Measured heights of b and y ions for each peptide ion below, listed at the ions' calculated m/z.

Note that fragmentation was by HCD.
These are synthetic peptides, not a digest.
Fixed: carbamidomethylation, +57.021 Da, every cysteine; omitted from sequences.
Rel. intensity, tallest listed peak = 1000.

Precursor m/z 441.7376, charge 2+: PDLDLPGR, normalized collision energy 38
```text
* 175.12 = 194 y1+
* 213.09 = 520 b2+
* 232.14 = 35 y2+
* 326.17 = 47 b3+
* 329.19 = 390 y3+
* 441.20 = 102 b4+
* 442.28 = 1000 y4+
* 554.28 = 7 b5+
* 557.30 = 253 y5+
* 670.39 = 342 y6+
* 785.42 = 435 y7+
```

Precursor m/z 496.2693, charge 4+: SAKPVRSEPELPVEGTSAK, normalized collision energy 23
```text
* 147.11 = 10 y1+
* 159.08 = 6 b2+
* 218.15 = 9 y2+
* 287.17 = 3 b3+
* 296.65 = 7 y6++
* 305.18 = 9 y3+
* 361.19 = 18 b10+++
* 394.71 = 342 y8++
* 398.89 = 23 b11+++
* 406.23 = 9 y4+
* 428.24 = 16 b8++
* 431.24 = 60 b12+++
* 451.25 = 17 y9++
* 463.25 = 126 y5+
* 464.26 = 28 b13+++
* 476.76 = 13 b9++
* 507.28 = 6 b14+++
* 541.29 = 381 b10++
* 564.30 = 4 y11++
* 588.98 = 5 b17+++
* 592.29 = 315 y6+
* 597.83 = 1000 b11++
* 612.65 = 3 b18+++
* 646.35 = 26 b12++
* 691.36 = 74 y7+
* 695.89 = 104 b13++
* 760.41 = 3 b14++
* 788.41 = 110 y8+
* 855.47 = 6 b8+
* 1081.56 = 7 b10+
```

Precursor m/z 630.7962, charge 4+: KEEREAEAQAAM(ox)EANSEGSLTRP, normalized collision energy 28
```text
* 116.07 = 15 y1+
* 272.17 = 8 y2+
* 373.22 = 16 y3+
* 405.20 = 10 b11+++
* 454.21 = 24 b12+++
* 472.23 = 7 b8++
* 480.74 = 4 y9++
* 486.30 = 12 y4+
* 497.22 = 23 b13+++
* 520.90 = 9 b14+++
* 536.26 = 17 b9++
* 571.78 = 30 b10++
* 573.34 = 16 y5+
* 587.93 = 18 b16+++
* 607.29 = 51 b11++
* 630.36 = 1000 y6+
* 672.33 = 6 b5+
* 680.81 = 38 b12++
* 745.33 = 53 b13++
* 759.40 = 26 y7+
* 780.85 = 34 b14++
* 802.37 = 5 b22+++
* 837.87 = 25 b15++
* 846.43 = 25 y8+
* 872.41 = 10 b7+
* 943.45 = 8 b8+
* 960.47 = 24 y9+
```

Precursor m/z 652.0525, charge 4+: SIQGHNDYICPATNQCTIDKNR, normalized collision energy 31
```text
* 175.12 = 64 y1+
* 201.12 = 71 b2+
* 289.16 = 20 y2+
* 329.18 = 27 b3+
* 417.26 = 92 y3+
* 458.20 = 28 b8++
* 473.23 = 130 y12+++
* 523.26 = 28 b5+
* 526.58 = 71 y13+++
* 532.28 = 53 y4+
* 574.78 = 27 y9++
* 625.30 = 144 y10++
* 637.31 = 23 b6+
* 645.37 = 28 y5+
* 660.82 = 123 y11++
* 709.35 = 1000 y12++
* 740.67 = 21 y18+++
* 746.42 = 41 y6+
* 752.33 = 91 b7+
* 789.36 = 310 y13++
* 845.90 = 25 y14++
* 906.45 = 65 y7+
* 915.40 = 288 b8+
* 1028.48 = 206 b9+
* 1034.50 = 27 y8+
* 1041.97 = 18 y17++
* 1148.55 = 48 y9+
* 1249.60 = 33 y10+
* 1320.63 = 21 y11+
```

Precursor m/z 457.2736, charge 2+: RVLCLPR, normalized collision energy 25
```text
* 175.12 = 376 y1+
* 256.18 = 48 b2+
* 265.15 = 45 b4++
* 272.17 = 183 y2+
* 321.69 = 39 b5++
* 329.69 = 38 y5++
* 369.26 = 87 b3+
* 385.26 = 70 y3+
* 529.29 = 306 b4+
* 545.29 = 144 y4+
* 642.38 = 1000 b5+
* 658.37 = 403 y5+
* 739.43 = 211 b6+
* 757.44 = 812 y6+
```

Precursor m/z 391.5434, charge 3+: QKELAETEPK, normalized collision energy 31
```text
* 147.11 = 122 y1+
* 237.63 = 10 y4++
* 244.17 = 1000 y2+
* 257.16 = 11 b2+
* 350.19 = 16 b6++
* 373.21 = 29 y3+
* 386.20 = 47 b3+
* 394.21 = 12 y7++
* 474.26 = 198 y4+
* 499.29 = 17 b4+
* 522.78 = 4 y9++
* 570.32 = 10 b5+
* 603.30 = 165 y5+
* 787.42 = 21 y7+
* 916.46 = 17 y8+
```

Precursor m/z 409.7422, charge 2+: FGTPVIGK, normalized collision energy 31
```text
* 147.11 = 123 y1+
* 204.13 = 340 y2+
* 205.10 = 542 b2+
* 257.17 = 320 y5++
* 306.14 = 114 b3+
* 307.70 = 80 y6++
* 317.22 = 529 y3+
* 416.29 = 152 y4+
* 513.34 = 1000 y5+
* 614.39 = 216 y6+
* 671.41 = 487 y7+
```

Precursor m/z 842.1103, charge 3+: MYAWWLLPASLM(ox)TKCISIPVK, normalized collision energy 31
```text
* 147.11 = 68 y1+
* 272.18 = 62 y5++
* 295.11 = 398 b2+
* 343.23 = 597 y3+
* 366.15 = 532 b3+
* 456.32 = 36 y4+
* 543.35 = 36 y5+
* 552.23 = 112 b4+
* 653.37 = 23 y11++
* 696.88 = 57 y12++
* 732.40 = 27 y13++
* 738.31 = 57 b5+
* 780.93 = 1000 y14++
* 816.46 = 44 y7+
* 837.47 = 350 y15++
* 851.39 = 26 b6+
* 894.01 = 296 y16++
* 987.05 = 244 y17++
* 1045.61 = 44 y9+
* 1080.09 = 81 y18++
* 1115.61 = 62 y19++
* 1192.64 = 44 y10+
* 1463.80 = 35 y13+
* 1560.85 = 135 y14+
```

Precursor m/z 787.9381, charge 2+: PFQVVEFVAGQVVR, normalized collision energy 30
```text
* 175.12 = 65 y1+
* 245.13 = 281 b2+
* 274.19 = 34 y2+
* 373.19 = 1000 b3+
* 472.26 = 444 b4+
* 501.31 = 24 y4+
* 552.31 = 2 y10++
* 558.34 = 185 y5+
* 571.32 = 124 b5+
* 629.37 = 260 y6+
* 665.88 = 8 y12++
* 700.37 = 72 b6+
* 728.44 = 190 y7+
* 739.41 = 2 y13++
* 847.43 = 43 b7+
* 875.51 = 268 y8+
* 946.50 = 16 b8+
* 1004.55 = 446 y9+
* 1017.54 = 9 b9+
* 1074.56 = 3 b10+
* 1103.62 = 470 y10+
* 1202.69 = 242 y11+
* 1301.69 = 3 b12+
* 1330.75 = 121 y12+
* 1477.82 = 21 y13+
```

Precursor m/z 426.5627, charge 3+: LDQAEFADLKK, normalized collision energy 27
```text
* 147.11 = 213 y1+
* 194.65 = 52 y3++
* 229.12 = 283 b2+
* 252.16 = 22 y4++
* 275.21 = 104 y2+
* 287.68 = 74 y5++
* 357.18 = 106 b3+
* 361.22 = 185 y6++
* 388.29 = 162 y3+
* 425.74 = 38 y7++
* 428.21 = 85 b4+
* 461.26 = 244 y8++
* 503.32 = 285 y4+
* 525.28 = 308 y9++
* 557.26 = 102 b5+
* 566.29 = 42 b10++
* 574.36 = 297 y5+
* 582.80 = 1000 y10++
* 704.33 = 40 b6+
* 721.42 = 321 y6+
* 850.47 = 168 y7+
* 921.50 = 243 y8+
```

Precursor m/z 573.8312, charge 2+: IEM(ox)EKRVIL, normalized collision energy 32
```text
* 132.10 = 54 y1+
* 243.13 = 573 b2+
* 245.19 = 113 y2+
* 314.73 = 22 y5++
* 390.17 = 112 b3+
* 402.21 = 173 b6++
* 451.74 = 312 b7++
* 452.77 = 733 y7++
* 500.36 = 216 y4+
* 508.28 = 816 b8++
* 517.29 = 1000 y8++
* 519.21 = 25 b4+
* 628.45 = 367 y5+
* 757.49 = 418 y6+
* 803.41 = 45 b6+
* 902.48 = 220 b7+
* 904.53 = 451 y7+
* 1015.56 = 61 b8+
* 1033.57 = 200 y8+
```

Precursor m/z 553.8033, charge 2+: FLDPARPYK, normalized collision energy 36
```text
* 147.11 = 38 y1+
* 261.16 = 116 b2+
* 310.18 = 13 y2+
* 366.21 = 198 y6++
* 376.19 = 57 b3+
* 407.23 = 55 y3+
* 423.73 = 24 y7++
* 563.33 = 20 y4+
* 634.37 = 60 y5+
* 731.42 = 1000 y6+
* 846.45 = 258 y7+
* 959.53 = 43 y8+
```

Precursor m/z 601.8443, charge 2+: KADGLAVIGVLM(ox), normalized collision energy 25
```text
* 166.05 = 821 y1+
* 200.14 = 9 b2+
* 279.14 = 1000 y2+
* 315.17 = 15 b3+
* 378.21 = 51 y3+
* 384.73 = 7 b8++
* 413.25 = 70 b9++
* 435.23 = 276 y4+
* 462.78 = 151 b10++
* 485.27 = 88 b5+
* 519.32 = 66 b11++
* 548.31 = 300 y5+
* 556.31 = 94 b6+
* 647.38 = 62 y6+
* 655.38 = 303 b7+
* 718.42 = 54 y7+
* 768.46 = 344 b8+
* 825.48 = 140 b9+
* 888.52 = 5 y9+
* 924.55 = 759 b10+
* 1003.55 = 6 y10+
* 1037.64 = 524 b11+
```